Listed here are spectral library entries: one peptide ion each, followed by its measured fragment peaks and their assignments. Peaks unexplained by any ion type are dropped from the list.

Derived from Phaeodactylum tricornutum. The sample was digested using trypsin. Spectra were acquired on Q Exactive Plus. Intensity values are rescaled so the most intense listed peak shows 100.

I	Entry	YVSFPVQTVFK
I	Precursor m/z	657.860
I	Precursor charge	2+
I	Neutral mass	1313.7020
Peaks
* 101.071 -> 11 imm(Q)
* 120.080 -> 54 imm(F)
* 129.101 -> 23 y1-H2O
* 130.086 -> 9 y1-NH3
* 136.075 -> 100 imm(Y)
* 147.112 -> 11 y1
* 169.132 -> 10 int. PV-CO
* 197.127 -> 10 int. PV
* 200.138 -> 5 int. VQ-CO
* 201.122 -> 28 int. TV
* 228.132 -> 6 int. VQ
* 235.142 -> 68 a2
* 263.137 -> 24 b2
* 294.178 -> 5 y2
* 325.184 -> 16 int. PVQ
* 329.178 -> 6 int. VQT
* 332.158 -> 14 b3-H2O
* 350.169 -> 8 b3
* 409.738 -> 11 y7++
* 426.233 -> 7 int. PVQT
* 494.292 -> 6 y4
* 622.353 -> 7 y5
* 818.471 -> 27 y7
* 1052.569 -> 19 y9
Match probability: 99%

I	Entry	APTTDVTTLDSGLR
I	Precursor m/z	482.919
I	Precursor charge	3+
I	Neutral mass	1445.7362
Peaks
* 141.102 -> 20 a2
* 158.092 -> 17 y1-NH3
* 169.096 -> 16 b2
* 175.118 -> 70 y1
* 258.143 -> 9 int. SGL
* 345.222 -> 20 y3
* 415.180 -> 30 int. PTTD
* 432.254 -> 84 y4
* 486.210 -> 18 b5
* 529.269 -> 11 y5-H2O
* 547.281 -> 100 y5
* 585.284 -> 12 b6
* 660.361 -> 27 y6
* 668.326 -> 10 b7-H2O
* 761.408 -> 27 y7
Match probability: 99%

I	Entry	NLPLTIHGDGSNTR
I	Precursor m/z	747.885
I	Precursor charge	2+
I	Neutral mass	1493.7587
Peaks
* 110.071 -> 9 imm(H)
* 175.119 -> 10 y1
* 183.149 -> 17 int. LP-CO
* 187.144 -> 4 int. LT-CO
* 200.139 -> 78 a2
* 211.144 -> 21 int. LP
* 215.138 -> 4 int. LT
* 228.134 -> 18 b2
* 251.150 -> 2 int. IH
* 294.181 -> 27 int. PLT-H2O
* 312.191 -> 33 int. PLT
* 325.186 -> 17 b3
* 352.200 -> 4 int. TIH
* 422.188 -> 26 y8++
* 425.272 -> 5 int. LPLT
* 478.731 -> 5 y9++
* 520.251 -> 3 y10-H2O++
* 521.309 -> 4 b5-H2O
* 529.253 -> 19 y10++
* 534.263 -> 44 y5
* 539.315 -> 5 b5
* 562.335 -> 8 int. PLTIH
* 585.797 -> 8 y11++
* 625.318 -> 16 y12-H2O++
* 634.321 -> 100 y12++
* 649.289 -> 8 y6
* 690.867 -> 3 y13++
* 691.365 -> 4 y13++ 13C
* 706.309 -> 56 y7
* 739.372 -> 3 parent-NH3++
* 825.358 -> 2 y8-H2O
* 826.341 -> 5 y8-NH3
* 843.369 -> 82 y8
* 956.453 -> 25 y9
* 1057.501 -> 29 y10
* 1170.584 -> 11 y11
* 1250.621 -> 3 y12-NH3
* 1267.637 -> 53 y12
Match probability: 99%

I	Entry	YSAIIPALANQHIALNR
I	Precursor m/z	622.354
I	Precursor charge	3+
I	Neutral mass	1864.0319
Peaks
* 86.097 -> 100 imm(L/I)
* 101.071 -> 7 imm(Q)
* 110.071 -> 12 imm(H)
* 136.075 -> 66 imm(Y)
* 175.119 -> 36 y1
* 223.107 -> 12 a2
* 233.091 -> 31 b2-H2O
* 251.102 -> 9 b2
* 272.160 -> 10 int. SAI
* 282.180 -> 17 int. IPA
* 289.161 -> 5 y2
* 304.128 -> 36 b3-H2O
* 322.139 -> 15 b3
* 353.218 -> 6 int. PALA
* 407.227 -> 12 a4
* 435.222 -> 6 b4
* 473.282 -> 18 y4
* 518.785 -> 6 y9++
* 575.329 -> 9 y10++
* 586.366 -> 11 y5
* 610.845 -> 6 y11++
* 650.859 -> 6 y12-NH3++
* 659.371 -> 20 y12++
* 723.424 -> 15 y6
* 965.526 -> 14 y8
* 1036.561 -> 16 y9
* 1149.637 -> 5 y10
* 1220.678 -> 6 y11
Match probability: 99%